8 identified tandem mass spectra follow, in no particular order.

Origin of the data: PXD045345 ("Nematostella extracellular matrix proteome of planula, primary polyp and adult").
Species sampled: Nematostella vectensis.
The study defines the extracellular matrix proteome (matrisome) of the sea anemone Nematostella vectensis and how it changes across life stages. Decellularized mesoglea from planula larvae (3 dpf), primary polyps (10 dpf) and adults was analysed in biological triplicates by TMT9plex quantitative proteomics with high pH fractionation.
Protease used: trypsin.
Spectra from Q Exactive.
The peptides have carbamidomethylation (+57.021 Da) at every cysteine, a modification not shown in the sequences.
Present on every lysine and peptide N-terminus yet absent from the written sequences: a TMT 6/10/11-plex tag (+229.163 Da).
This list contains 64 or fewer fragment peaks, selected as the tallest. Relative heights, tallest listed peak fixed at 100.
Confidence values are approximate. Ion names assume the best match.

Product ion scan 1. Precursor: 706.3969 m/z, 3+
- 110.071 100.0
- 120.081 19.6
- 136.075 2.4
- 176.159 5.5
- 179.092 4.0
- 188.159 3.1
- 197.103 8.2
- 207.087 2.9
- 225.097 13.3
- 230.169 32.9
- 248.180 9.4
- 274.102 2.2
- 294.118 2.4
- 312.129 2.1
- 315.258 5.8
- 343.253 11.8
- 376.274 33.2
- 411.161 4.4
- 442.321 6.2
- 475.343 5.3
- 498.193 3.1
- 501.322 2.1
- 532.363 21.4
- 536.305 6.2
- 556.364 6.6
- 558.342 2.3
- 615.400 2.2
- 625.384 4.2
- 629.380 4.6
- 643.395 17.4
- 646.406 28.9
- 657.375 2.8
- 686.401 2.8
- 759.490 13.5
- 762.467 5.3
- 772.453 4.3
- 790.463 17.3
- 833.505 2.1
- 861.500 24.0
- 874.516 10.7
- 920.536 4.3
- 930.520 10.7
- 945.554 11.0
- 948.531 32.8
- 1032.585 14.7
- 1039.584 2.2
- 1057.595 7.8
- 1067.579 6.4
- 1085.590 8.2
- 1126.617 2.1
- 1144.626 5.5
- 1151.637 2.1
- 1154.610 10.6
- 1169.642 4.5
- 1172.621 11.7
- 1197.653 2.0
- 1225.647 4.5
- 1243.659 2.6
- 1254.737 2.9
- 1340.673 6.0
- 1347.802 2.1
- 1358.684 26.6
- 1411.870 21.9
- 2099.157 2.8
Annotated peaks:
376.274  y1
475.343  y2
532.363  y3
646.406  y4
759.490  y5
874.516  y6
945.554  y7
1032.585  y8
1169.642  y9
343.253  b1
442.321  b2
556.364  b3
643.395  b4
790.463  b5
861.500  b6
948.531  b7
1085.590  b8
1172.621  b9
1243.659  b10
1358.684  b11
629.380  y4-NH3
1151.637  y9-H2O
625.384  b4-H2O
772.453  b5-H2O
930.520  b7-H2O
1067.579  b8-H2O
1154.610  b9-H2O
1225.647  b10-H2O
1340.673  b11-H2O
315.258  a1
615.400  a4
762.467  a5
833.505  a6
920.536  a7
1057.595  a8
1144.626  a9
197.103  internal-SH-CO
207.087  internal-SH-H2O
225.097  internal-SH
274.102  internal-SAD
294.118  internal-SHS-H2O
312.129  internal-SHS
411.161  internal-HSAD
110.071  immonium H
120.081  immonium F
230.169  cleaved tag
ID: IVNSFASHSADINGVK
Est. probability: 99%
PTMs: only the fixed ones | Species: Nematostella vectensis | Measured neutral mass: 2116.169 Da

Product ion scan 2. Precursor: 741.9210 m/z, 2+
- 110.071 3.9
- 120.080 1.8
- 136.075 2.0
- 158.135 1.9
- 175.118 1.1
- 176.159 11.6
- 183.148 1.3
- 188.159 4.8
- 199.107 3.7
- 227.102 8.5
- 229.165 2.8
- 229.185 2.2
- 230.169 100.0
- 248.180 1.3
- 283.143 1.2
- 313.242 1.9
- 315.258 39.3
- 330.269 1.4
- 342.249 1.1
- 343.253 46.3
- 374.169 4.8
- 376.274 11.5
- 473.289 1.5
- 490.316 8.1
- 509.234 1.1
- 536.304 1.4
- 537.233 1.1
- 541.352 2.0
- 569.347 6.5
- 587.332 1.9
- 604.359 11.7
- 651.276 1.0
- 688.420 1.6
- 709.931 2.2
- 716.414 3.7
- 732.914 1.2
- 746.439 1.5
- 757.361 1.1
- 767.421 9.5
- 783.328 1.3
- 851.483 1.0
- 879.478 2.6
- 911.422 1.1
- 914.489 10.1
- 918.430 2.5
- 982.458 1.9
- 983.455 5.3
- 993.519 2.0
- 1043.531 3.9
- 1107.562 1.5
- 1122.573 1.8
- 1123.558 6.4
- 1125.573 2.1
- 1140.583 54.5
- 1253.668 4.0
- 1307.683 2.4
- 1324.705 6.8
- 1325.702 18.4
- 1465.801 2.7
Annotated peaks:
376.274  y1
490.316  y2
604.359  y3
767.421  y4
914.489  y5
1043.531  y6
1140.583  y7
343.253  b1
569.347  b3
716.414  b4
879.478  b5
993.519  b6
1107.562  b7
473.289  y2-NH3
587.332  y3-NH3
1122.573  y7-H2O
1123.558  y7-NH3
315.258  a1
541.352  a3
688.420  a4
851.483  a5
732.914  precursor-H2O^2
199.107  internal-PE-CO
227.102  internal-PE
374.169  internal-PEF
537.233  internal-PEFY
651.276  internal-PEFYN
120.080  immonium F
136.075  immonium Y
230.169  cleaved tag
ID: LPEFYNNK
Est. probability: 99%
PTMs: only the fixed ones | Species: Nematostella vectensis | Measured neutral mass: 1481.827 Da

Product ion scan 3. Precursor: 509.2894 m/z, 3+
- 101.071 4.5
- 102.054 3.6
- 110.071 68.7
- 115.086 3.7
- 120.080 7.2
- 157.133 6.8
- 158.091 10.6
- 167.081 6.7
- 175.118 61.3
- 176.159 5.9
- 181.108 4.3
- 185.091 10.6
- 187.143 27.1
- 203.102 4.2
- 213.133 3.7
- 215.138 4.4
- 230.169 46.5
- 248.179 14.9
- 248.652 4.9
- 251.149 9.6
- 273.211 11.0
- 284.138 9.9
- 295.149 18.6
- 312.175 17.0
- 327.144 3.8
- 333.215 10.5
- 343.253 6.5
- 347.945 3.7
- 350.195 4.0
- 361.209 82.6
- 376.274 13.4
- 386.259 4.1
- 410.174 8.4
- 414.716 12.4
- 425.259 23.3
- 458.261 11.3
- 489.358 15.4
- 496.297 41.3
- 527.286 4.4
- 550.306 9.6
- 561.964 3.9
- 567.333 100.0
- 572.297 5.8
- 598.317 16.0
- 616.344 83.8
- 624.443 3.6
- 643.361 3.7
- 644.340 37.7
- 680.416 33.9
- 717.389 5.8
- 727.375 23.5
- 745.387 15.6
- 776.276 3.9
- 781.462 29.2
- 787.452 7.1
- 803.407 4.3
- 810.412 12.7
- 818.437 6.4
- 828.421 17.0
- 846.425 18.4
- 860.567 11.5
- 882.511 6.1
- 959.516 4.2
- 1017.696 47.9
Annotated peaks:
175.118  y1
312.175  y2
425.259  y3
213.133  y3^2
496.297  y4
248.652  y4^2
567.333  y5
680.416  y6
781.462  y7
882.511  y8
361.209  b1
458.261  b2
644.340  b3
745.387  b4
959.516  b6
158.091  y1-NH3
295.149  y2-NH3
550.306  y5-NH3
727.375  b4-H2O
828.421  b5-H2O
333.215  a1
616.344  a3
717.389  a4
185.091  internal-TT-H2O
187.143  internal-TL-CO
203.102  internal-TT
215.138  internal-TL
251.149  internal-LH
284.138  internal-PW
110.071  immonium H
230.169  cleaved tag
ID: MPWTTLAALHR
Est. probability: 99%
PTMs: only the fixed ones | Species: Nematostella vectensis | Measured neutral mass: 1524.846 Da

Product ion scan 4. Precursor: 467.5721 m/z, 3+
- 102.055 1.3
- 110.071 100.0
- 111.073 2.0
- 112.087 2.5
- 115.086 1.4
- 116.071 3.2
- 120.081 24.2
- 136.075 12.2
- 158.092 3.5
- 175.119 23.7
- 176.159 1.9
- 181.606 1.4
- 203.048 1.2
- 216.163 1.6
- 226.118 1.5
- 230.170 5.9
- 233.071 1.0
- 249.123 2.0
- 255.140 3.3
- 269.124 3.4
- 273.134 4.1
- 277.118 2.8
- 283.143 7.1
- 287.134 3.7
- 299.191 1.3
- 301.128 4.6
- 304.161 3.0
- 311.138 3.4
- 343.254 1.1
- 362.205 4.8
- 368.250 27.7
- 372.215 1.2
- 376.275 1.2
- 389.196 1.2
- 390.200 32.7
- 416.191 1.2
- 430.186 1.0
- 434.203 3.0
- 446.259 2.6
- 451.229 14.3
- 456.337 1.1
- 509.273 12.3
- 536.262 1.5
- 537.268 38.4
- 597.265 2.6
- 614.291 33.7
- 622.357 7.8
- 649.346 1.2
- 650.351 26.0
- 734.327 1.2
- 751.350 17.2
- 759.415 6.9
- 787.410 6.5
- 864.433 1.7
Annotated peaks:
175.119  y1
304.161  y2
451.229  y3
226.118  y3^2
614.291  y4
751.350  y5
864.433  y6
390.200  b1
537.268  b2
650.351  b3
787.410  b4
158.092  y1-NH3
287.134  y2-NH3
434.203  y3-NH3
597.265  y4-NH3
734.327  y5-NH3
362.205  a1
509.273  a2
622.357  a3
759.415  a4
249.123  internal-FE-CO
273.134  internal-HY-CO
277.118  internal-FE
283.143  internal-YF-CO
301.128  internal-HY
311.138  internal-YF
102.055  immonium E
110.071  immonium H
112.087  immonium R-NH3
120.081  immonium F
136.075  immonium Y
230.170  cleaved tag
111.073  immonium H iso1
ID: CFLHYFER
Est. probability: 99%
PTMs: only the fixed ones | Species: Nematostella vectensis | Measured neutral mass: 1399.694 Da

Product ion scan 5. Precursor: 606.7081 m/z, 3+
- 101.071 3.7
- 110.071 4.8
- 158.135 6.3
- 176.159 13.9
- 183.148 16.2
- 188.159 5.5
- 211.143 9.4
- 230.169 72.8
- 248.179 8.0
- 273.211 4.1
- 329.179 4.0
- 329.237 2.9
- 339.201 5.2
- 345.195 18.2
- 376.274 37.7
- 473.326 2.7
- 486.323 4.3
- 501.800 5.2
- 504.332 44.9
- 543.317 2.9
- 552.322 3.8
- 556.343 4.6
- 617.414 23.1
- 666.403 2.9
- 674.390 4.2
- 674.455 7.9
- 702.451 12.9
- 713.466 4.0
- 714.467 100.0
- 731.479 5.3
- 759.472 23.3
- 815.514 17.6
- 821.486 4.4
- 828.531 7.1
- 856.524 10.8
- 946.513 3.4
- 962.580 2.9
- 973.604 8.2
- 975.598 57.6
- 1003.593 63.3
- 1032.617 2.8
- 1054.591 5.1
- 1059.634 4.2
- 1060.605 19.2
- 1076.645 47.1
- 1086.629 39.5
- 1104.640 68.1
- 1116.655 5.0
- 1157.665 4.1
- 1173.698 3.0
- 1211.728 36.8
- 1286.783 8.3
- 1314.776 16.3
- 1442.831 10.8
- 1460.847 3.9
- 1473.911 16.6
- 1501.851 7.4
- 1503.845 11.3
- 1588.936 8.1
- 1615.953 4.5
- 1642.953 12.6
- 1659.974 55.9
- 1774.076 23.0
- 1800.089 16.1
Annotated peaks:
376.274  y1
504.332  y2
617.414  y3
714.467  y4
815.514  y5
962.580  y6
1059.634  y7
1116.655  y8
1473.911  y9
345.195  b1
702.451  b2
759.472  b3
856.524  b4
1003.593  b5
1104.640  b6
1314.776  b8
1442.831  b9
486.323  y2-H2O
1086.629  b6-H2O
674.455  a2
731.479  a3
828.531  a4
975.598  a5
1076.645  a6
1286.783  a8
183.148  internal-PL-CO
211.143  internal-PL
339.201  internal-PLQ
101.071  immonium Q
230.169  cleaved tag
ID: DKGPFTPLQK
Est. probability: 99%
PTMs: only the fixed ones | Species: Nematostella vectensis | Measured neutral mass: 1817.102 Da

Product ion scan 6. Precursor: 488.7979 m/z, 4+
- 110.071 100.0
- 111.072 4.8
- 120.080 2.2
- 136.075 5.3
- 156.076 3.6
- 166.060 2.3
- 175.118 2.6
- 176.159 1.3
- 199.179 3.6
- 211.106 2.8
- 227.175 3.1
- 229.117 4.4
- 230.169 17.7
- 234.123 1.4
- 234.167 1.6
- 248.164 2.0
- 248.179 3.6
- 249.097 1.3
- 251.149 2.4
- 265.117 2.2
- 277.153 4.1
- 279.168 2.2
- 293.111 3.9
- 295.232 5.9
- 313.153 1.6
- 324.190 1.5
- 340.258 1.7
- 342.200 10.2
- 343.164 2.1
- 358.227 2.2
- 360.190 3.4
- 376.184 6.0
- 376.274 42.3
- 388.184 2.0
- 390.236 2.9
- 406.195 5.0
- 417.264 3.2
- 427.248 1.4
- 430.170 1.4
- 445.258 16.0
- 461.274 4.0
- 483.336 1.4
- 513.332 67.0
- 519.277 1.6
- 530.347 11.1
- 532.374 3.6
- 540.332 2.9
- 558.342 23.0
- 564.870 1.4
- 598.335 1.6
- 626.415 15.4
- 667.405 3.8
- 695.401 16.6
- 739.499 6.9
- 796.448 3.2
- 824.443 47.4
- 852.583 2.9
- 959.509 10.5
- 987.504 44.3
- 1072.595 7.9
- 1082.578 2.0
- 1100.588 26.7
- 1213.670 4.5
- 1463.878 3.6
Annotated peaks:
376.274  y1
513.332  y2
626.415  y3
739.499  y4
852.583  y5
483.336  y6^2
564.870  y7^2
358.227  b2
445.258  b3
558.342  b4
695.401  b5
824.443  b6
987.504  b7
1100.588  b8
1213.670  b9
427.248  b3-H2O
540.332  b4-H2O
1082.578  b8-H2O
598.335  b9-H2O^2
417.264  a3
530.347  a4
667.405  a5
796.448  a6
959.509  a7
1072.595  a8
199.179  internal-LL-CO
227.175  internal-LL
251.149  internal-LH
265.117  internal-EY-CO
277.153  internal-YL
293.111  internal-EY
340.258  internal-LLL
388.184  internal-EYL-H2O
390.236  internal-YLL
406.195  internal-EYL
430.170  internal-HEY
519.277  internal-EYLL
110.071  immonium H
136.075  immonium Y
230.169  cleaved tag
ID: AGSLHEYLLLLHK
Est. probability: 99%
PTMs: only the fixed ones | Species: Nematostella vectensis | Measured neutral mass: 1951.162 Da

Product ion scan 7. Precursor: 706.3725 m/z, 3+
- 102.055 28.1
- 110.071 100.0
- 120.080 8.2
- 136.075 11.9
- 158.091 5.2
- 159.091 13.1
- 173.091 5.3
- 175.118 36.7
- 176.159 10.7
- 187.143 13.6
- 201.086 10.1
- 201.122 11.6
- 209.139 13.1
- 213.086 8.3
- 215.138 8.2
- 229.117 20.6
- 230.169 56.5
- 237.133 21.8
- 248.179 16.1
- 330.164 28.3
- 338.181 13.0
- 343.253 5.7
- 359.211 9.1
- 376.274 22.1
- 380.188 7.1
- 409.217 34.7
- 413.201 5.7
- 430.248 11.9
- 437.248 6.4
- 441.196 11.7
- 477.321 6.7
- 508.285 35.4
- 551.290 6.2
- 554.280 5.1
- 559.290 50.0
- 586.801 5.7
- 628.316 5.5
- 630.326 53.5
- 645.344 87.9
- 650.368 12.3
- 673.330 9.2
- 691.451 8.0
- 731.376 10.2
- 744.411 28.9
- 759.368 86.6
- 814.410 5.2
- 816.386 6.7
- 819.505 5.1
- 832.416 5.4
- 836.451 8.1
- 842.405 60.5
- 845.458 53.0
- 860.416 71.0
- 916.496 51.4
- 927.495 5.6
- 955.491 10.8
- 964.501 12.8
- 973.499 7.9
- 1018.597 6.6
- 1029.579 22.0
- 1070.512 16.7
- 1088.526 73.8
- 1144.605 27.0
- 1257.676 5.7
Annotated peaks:
175.118  y1
338.181  y2
409.217  y3
508.285  y4
645.344  y5
744.411  y6
845.458  y7
916.496  y8
1029.579  y9
1144.605  y10
359.211  b1
430.248  b2
559.290  b3
630.326  b4
759.368  b5
860.416  b6
973.499  b7
1088.526  b8
158.091  y1-NH3
628.316  y5-NH3
842.405  b6-H2O
955.491  b7-H2O
1070.512  b8-H2O
731.376  a5
832.416  a6
173.091  internal-AT
187.143  internal-TL-CO
201.086  internal-AE
201.122  internal-TV
209.139  internal-VH-CO
215.138  internal-TL
229.117  internal-LD
237.133  internal-VH
330.164  internal-TLD
437.248  internal-TVHV
102.055  immonium E
110.071  immonium H
136.075  immonium Y
230.169  cleaved tag
ID: EAEAETLDLATVHVAYR
Est. probability: 99%
PTMs: only the fixed ones | Measured neutral mass: 2116.096 Da

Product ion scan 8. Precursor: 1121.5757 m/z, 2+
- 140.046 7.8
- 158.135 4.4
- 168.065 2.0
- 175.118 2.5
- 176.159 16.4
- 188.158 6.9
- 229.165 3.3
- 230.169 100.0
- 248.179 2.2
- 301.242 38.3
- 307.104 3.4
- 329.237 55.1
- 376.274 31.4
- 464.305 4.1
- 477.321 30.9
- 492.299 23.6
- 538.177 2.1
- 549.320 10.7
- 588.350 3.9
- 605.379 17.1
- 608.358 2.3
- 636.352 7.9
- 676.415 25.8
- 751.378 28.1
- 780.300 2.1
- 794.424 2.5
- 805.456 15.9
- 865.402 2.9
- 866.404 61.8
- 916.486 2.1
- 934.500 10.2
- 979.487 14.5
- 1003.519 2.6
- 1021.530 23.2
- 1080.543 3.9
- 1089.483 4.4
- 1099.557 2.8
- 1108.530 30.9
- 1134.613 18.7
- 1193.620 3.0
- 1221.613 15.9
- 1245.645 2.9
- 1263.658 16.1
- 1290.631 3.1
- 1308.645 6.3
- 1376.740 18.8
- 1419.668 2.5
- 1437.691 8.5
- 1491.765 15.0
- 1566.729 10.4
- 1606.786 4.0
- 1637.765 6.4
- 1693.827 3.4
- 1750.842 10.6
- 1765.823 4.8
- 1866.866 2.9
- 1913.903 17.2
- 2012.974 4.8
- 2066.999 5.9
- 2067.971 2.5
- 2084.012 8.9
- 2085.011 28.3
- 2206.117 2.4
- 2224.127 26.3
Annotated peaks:
376.274  y1
477.321  y2
605.379  y3
676.415  y4
805.456  y5
934.500  y6
1021.530  y7
1134.613  y8
1263.658  y9
1376.740  y10
1491.765  y11
1606.786  y12
1693.827  y13
1750.842  y14
1913.903  y15
329.237  b1
492.299  b2
549.320  b3
636.352  b4
751.378  b5
866.404  b6
979.487  b7
1108.530  b8
1221.613  b9
1308.645  b10
1437.691  b11
1566.729  b12
1637.765  b13
1765.823  b14
1866.866  b15
588.350  y3-NH3
916.486  y6-H2O
1003.519  y7-H2O
1245.645  y9-H2O
1290.631  b10-H2O
1419.668  b11-H2O
301.242  a1
464.305  a2
608.358  a4
1193.620  a9
230.169  cleaved tag
ID: VYGSDDIELSEEAQTK
Est. probability: 99%
PTMs: only the fixed ones | Species: Nematostella vectensis | Measured neutral mass: 2241.137 Da